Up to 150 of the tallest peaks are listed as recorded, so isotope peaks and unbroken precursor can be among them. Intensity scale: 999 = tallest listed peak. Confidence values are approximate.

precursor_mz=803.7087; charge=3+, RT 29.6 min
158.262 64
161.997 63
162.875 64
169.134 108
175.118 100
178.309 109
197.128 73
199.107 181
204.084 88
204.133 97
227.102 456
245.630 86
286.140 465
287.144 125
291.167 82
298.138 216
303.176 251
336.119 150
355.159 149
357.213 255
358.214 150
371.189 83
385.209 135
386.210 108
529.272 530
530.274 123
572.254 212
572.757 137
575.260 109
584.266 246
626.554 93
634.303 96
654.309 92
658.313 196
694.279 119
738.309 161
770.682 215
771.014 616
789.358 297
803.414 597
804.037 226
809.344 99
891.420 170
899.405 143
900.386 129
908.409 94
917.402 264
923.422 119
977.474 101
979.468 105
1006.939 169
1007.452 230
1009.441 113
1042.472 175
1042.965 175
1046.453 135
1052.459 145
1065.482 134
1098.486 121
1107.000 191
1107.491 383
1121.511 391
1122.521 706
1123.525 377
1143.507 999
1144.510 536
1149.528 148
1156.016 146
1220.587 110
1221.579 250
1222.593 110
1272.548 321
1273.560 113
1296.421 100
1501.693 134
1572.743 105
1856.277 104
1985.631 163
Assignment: VPEASESHATKEPEQMEPEQR [firm]
Molecular formula: C99H157N29O39S
Theoretical neutral mass: 2408.0914 Da
Error: +5.3 ppm
Matched intensity: 40%
Bond coverage: 14 of 20
Protein: LOW QUALITY PROTEIN: microtubule-associated protein 1A (MAP1A, A0A6J2BBF2)
Organism: Zalophus californianus
Order not shown by the fragments: A4-H8, T10-K11, P18-E19
What each peak is:
169.13: a2
175.12: y1
197.13: b2
298.14: int(PEA)
303.18: y2
355.16: int(PEQ)
529.27: y4
530.27: y4 13C
572.25: y9^2
572.76: y9^2 13C
658.31: y5
770.68: y20^3
789.36: y6
899.41: y7-H2O
900.39: y7-NH3
908.41: b9
917.40: y7
1042.47: y18^2
1042.97: y18^2 13C
1046.45: y8
1098.49: y19-NH3^2
1107.00: y19^2
1143.51: y9
1144.51: y9 13C
1272.55: y10
1273.56: y10 13C
1501.69: y12
1572.74: y13
Apparently also in the isolation window: IGDVVGSSGANQQTSGK/2 at m/z 802.90, with y2 204.13, b3 286.14, y3 291.17, b4 385.21, y12 1121.51, y13 1220.59

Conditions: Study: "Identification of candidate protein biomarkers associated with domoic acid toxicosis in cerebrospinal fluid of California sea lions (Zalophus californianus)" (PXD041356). The sample under study is from Zalophus californianus. Proteomics of cerebrospinal fluid from stranded California sea lions to find candidate biomarkers of domoic acid toxicosis. Animals were grouped as acute toxicosis (n=8), chronic toxicosis (n=19) or no toxicosis (n=13), with 40 post-mortem CSF samples analysed label-free. Enzyme used for proteolysis: trypsin. The data come from Orbitrap Fusion Lumos.